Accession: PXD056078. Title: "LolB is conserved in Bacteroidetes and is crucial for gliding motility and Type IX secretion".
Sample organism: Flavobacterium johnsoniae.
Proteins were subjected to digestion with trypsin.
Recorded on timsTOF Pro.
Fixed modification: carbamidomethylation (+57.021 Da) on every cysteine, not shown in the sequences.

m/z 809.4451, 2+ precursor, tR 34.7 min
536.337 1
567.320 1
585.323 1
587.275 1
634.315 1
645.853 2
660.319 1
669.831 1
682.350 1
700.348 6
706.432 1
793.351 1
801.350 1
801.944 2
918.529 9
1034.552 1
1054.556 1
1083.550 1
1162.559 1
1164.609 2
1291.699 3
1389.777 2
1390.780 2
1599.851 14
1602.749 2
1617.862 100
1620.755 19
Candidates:
- EVVKEDPN[Deamidated]GILYLK (0.75)
Observed mass: 1616.876 Da
Ion assignments: 536.337 -> y4; 918.529 -> y8; 645.853 -> y11++; 1389.777 -> y12; 585.323 -> b5; 700.348 -> b6; 567.320 -> b5-H2O; 682.350 -> b6-H2O; 1617.862 -> prec; 1390.780 -> y12 isotope